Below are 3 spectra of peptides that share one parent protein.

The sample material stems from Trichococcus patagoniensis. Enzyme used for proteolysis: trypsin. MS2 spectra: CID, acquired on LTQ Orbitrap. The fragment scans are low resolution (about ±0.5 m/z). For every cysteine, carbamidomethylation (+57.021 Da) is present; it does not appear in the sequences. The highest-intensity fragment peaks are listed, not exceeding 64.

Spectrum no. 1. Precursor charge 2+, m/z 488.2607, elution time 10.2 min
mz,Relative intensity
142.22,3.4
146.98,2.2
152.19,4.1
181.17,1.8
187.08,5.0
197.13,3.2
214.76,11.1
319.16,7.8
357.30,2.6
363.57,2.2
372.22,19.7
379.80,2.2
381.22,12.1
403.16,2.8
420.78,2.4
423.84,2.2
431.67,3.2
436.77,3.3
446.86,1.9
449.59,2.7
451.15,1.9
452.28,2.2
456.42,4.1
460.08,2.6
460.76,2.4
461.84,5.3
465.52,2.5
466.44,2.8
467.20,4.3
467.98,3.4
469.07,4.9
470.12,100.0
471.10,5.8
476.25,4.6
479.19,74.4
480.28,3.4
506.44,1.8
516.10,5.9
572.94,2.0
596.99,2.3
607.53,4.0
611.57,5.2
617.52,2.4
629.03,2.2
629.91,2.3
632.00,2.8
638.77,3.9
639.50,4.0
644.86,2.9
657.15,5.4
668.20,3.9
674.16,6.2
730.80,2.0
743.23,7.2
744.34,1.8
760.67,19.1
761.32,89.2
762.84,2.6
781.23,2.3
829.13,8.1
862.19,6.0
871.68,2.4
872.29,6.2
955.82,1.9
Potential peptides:
1. LTSGQGIGDK, probability 99%
What each peak is: 470.12 is b5-NH3; 761.32 is y8; 479.19 is parent-H2O 2+; 372.22 is y8-H2O 2+; 381.22 is y8 2+; 214.76 is b2; 829.13 is b9; 319.16 is y3; 743.23 is y8-H2O; 674.16 is y7; 862.19 is y9; 187.08 is a2; 469.07 is b5-H2O; 146.98 is y1; 744.34 is y8-H2O isotope

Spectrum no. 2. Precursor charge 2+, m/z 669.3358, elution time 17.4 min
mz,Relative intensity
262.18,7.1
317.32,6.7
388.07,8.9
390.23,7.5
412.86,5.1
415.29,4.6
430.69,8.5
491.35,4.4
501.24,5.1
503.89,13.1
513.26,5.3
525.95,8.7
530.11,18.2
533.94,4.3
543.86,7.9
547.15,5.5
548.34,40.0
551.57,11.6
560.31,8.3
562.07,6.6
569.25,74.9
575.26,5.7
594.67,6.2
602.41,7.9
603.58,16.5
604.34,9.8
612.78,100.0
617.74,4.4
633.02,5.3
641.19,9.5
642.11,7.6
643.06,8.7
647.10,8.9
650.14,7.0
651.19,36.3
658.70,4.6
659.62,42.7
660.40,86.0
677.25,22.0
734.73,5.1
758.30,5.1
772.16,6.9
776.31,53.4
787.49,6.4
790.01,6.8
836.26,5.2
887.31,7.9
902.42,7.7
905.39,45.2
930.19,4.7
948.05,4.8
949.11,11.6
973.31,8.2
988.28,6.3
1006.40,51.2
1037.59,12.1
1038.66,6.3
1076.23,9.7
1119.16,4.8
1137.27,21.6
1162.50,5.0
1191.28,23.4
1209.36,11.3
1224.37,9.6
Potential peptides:
1. ISMTEVEGTKDK, probability 99%
What each peak is: 612.78 is y11 2+; 660.40 is parent-H2O 2+; 569.25 is y10 2+; 776.31 is y7; 1006.40 is y9; 905.39 is y8; 548.34 is y5; 1191.28 is b11; 677.25 is y6; 1137.27 is y10; 503.89 is y9 2+; 1076.23 is b10; 1224.37 is y11; 643.06 is b6-H2O; 560.31 is y10-H2O 2+; 887.31 is y8-H2O; 390.23 is y3; 262.18 is y2; 772.16 is b7-H2O; 562.07 is b5; 988.28 is y9-H2O; 758.30 is y7-H2O; 930.19 is b9-H2O; 415.29 is b4-H2O; 491.35 is y4

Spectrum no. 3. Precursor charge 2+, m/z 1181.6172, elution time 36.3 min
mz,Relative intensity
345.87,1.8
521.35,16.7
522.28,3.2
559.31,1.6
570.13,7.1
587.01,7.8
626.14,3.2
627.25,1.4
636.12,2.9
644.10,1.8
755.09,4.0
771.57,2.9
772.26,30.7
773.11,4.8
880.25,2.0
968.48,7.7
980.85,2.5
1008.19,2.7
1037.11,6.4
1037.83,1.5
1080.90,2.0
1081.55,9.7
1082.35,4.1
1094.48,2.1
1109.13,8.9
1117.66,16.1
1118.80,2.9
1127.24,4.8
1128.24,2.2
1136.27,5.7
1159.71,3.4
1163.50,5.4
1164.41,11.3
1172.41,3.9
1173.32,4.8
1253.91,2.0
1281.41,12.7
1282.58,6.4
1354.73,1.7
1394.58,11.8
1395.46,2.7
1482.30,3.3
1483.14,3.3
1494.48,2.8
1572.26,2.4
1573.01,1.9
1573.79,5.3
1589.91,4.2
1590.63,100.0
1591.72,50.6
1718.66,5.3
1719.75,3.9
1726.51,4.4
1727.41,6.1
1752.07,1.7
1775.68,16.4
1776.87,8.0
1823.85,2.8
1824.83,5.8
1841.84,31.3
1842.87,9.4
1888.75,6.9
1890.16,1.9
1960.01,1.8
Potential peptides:
1. KCNALGKPVITATQMLDSMQR, probability 99%
What each peak is: 1590.63 is y14; 1591.72 is y14 isotope; 1841.84 is b17; 772.26 is b7; 521.35 is y4; 1775.68 is y16; 1117.66 is y20 2+; 1281.41 is y11; 1394.58 is y12; 1164.41 is b11-H2O; 1081.55 is b10; 1842.87 is b17 isotope; 1776.87 is y16 isotope; 587.01 is b5; 968.48 is b9; 570.13 is b5-NH3; 1888.75 is y17; 1282.58 is y11 isotope; 1824.83 is b17-NH3; 1163.50 is y10-NH3; 1718.66 is y15; 773.11 is b7 isotope; 1082.35 is b10 isotope; 755.09 is b7-NH3; 1172.41 is parent-H2O 2+; 1719.75 is y15 isotope; 522.28 is y4 isotope; 626.14 is b6-H2O; 636.12 is y5; 1823.85 is b17-H2O; 1395.46 is y12 isotope; 1008.19 is y8; 880.25 is y7; 644.10 is b6; 1354.73 is b13

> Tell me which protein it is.
Pyruvate kinase (C8U37_10753, A0A2T5ILI6).

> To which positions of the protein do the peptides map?
ISMTEVEGTKDK (92-103), KCNALGKPVITATQMLDSMQR (266-286), LTSGQGIGDK (476-485).

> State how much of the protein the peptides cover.
covered=43; length=585 residues; coverage=7%